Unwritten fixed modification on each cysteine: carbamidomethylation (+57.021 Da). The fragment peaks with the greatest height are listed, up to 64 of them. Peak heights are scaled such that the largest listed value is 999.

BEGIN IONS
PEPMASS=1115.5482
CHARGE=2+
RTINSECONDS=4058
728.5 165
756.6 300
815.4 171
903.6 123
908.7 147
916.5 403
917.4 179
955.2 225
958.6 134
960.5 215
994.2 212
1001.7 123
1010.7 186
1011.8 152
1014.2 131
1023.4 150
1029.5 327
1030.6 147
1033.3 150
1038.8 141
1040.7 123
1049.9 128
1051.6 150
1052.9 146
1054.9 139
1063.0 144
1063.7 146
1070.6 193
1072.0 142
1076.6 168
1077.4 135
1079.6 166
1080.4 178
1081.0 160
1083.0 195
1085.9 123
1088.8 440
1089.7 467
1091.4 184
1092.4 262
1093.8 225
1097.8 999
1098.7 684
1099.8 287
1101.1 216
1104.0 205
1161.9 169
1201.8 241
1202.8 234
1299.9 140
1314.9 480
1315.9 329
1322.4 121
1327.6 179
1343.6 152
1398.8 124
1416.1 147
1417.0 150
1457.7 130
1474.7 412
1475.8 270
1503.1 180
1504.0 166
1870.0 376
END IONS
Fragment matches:
b12 1314.9
b10 1088.8
y13 1474.7
y8 916.5
b12 M+1 1315.9
y9 1029.5
b7 756.6
y13 M+1 1475.8
b11 1201.8
b10-H2O 1070.6
b14 1503.1
y8 M+1 917.4
y12 1327.6
y7 815.4
b14 M+1 1504.0
y9 M+1 1030.6
b8 903.6
Top hit: VYVPALIFGQLLTSSNYDDD
Match confidence: 90%
Elemental formula: C102H152N22O34; Explained intensity: 32%; Bonds covered: 7 of 19; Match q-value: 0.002; Protein match: DNA topoisomerase 2-beta (TOP2B, Q02880); Neutral mass: 2229.082 Da; Specificity: one end was not made by the enzyme

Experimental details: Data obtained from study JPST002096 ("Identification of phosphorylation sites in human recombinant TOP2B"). Origin (species): Homo sapiens. The sample: strain: HEK293 (protein source); material: recombinant deubiquitinated TOP2B protein, gel band; method: nano C18 LC-MS/MS, LTQ-Orbitrap Velos Pro, CID top-10. Enzyme: trypsin. The fragments were produced by CID. The fragment scans are low resolution (about ±0.5 m/z).